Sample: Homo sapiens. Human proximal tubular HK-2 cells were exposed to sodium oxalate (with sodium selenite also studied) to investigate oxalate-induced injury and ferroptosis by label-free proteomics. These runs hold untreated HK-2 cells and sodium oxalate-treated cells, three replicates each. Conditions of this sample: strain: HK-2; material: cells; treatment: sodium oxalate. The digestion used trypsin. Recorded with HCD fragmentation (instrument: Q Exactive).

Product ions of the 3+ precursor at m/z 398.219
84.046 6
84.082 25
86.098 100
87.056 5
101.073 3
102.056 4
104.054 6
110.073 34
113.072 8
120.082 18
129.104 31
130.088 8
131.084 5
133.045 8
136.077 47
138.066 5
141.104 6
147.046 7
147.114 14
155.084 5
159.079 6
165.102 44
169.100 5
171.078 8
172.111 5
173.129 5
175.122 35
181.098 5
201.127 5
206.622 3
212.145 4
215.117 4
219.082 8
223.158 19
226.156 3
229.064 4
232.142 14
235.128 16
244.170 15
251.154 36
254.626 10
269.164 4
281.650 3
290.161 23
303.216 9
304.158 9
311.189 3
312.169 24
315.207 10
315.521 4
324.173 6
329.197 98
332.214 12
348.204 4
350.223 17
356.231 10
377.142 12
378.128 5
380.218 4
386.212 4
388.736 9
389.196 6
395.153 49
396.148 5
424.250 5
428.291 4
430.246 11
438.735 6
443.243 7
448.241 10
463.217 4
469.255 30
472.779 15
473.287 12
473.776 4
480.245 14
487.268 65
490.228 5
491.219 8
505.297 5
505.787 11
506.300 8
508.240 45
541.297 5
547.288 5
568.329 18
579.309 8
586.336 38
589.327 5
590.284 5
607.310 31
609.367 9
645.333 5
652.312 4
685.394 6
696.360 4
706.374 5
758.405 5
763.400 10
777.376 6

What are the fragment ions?
86.10: imm(L/I), 110.07: imm(H), 131.08: internal GT-CO, 133.05: a1, 155.08: internal PG, 159.08: internal GT, 165.10: y3^2, 175.12: y1, 206.62: y4-H2O^2, 215.12: y2-NH3, 223.16: internal HI-CO, 232.14: y2, 251.15: internal HI, 254.63: b4^2, 304.16: b5^2, 312.17: y3-NH3, 329.20: y3, 348.20: internal PHI, 350.22: internal HIV, 377.14: b3-H2O, 395.15: b3, 430.25: y4, 469.26: y5-H2O, 480.25: a4, 487.27: y5, 490.23: b4-H2O, 508.24: b4, 568.33: y6-H2O, 579.31: a5, 586.34: y6, 607.31: b5, 706.37: b6, 763.40: b7

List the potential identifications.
{"C(+57.02)PHIVVGTPGR": "99%"}

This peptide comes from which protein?
Spliceosome RNA helicase DDX39B (DDX39B, Q13838), residues 165 to 175.

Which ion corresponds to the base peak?
The peak at m/z 86.098 belongs to imm(L/I), i.e. the immonium ion of leucine or isoleucine.